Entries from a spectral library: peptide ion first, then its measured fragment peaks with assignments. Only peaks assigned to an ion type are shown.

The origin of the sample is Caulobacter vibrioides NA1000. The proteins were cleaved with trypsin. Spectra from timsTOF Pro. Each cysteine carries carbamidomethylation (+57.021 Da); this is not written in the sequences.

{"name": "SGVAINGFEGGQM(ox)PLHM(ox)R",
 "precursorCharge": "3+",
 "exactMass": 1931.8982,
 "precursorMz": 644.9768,
 "mass": [315.166,1505.658,605.350,669.348,1391.619,1618.747,244.131,594.267,1689.793,1334.597,459.210,428.251,752.389,562.265,529.745,687.303,639.303,322.157],
 "int": [10000,8267,6724,6709,5386,4915,4866,4299,3574,2898,2739,2583,2551,2314,2284,1638,1465,1276],
 "ann": ["b4","y13","y5-CH4SO","y5","y12","y14","b3","y10^2","y15","y11","y3","b5","y6-CH4SO","y10-CH4SO^2","y9^2","y12-H2O^2","prec-NH3^3","y2"]}
Confidence in the match: 99%

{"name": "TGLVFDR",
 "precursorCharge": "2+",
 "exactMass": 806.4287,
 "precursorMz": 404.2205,
 "mass": [536.284,437.212,649.372,706.389,519.259,632.338,420.185,290.147,270.183],
 "int": [10000,6763,3552,2225,872,445,441,248,225],
 "ann": ["y4","y3","y5","y6","y4-NH3","y5-NH3","y3-NH3","y2","int(GLV)"]}
Confidence in the match: 99%

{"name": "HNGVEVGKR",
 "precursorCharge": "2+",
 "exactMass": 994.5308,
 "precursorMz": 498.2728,
 "mass": [995.537,744.435,858.480,489.262,588.350,252.108,841.439,537.240,459.303,380.202,309.131,687.411,408.197,727.407,442.274,286.139,421.222,693.336],
 "int": [10000,3198,2952,1165,1132,1014,981,905,819,414,315,299,266,266,217,135,125,119],
 "ann": ["prec","y7","y8","prec-H2O^2","y5","b2","y8-NH3","b5","y4","a4","b3","y6","b4","y7-NH3","y4-NH3","int(GVE)","y8-NH3^2","b7"]}
Confidence in the match: 99%

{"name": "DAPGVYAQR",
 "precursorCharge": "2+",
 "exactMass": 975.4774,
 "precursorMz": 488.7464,
 "mass": [790.420,693.368,537.279,636.344,374.213,357.185,520.252,387.204,325.184,303.178,431.236],
 "int": [10000,9253,6333,2686,1592,616,466,449,226,178,161],
 "ann": ["y7","y6","y4","y5","y3","y3-NH3","y4-NH3","y7-NH3^2","int(APGV)","y2","y8^2"]}
Confidence in the match: 99%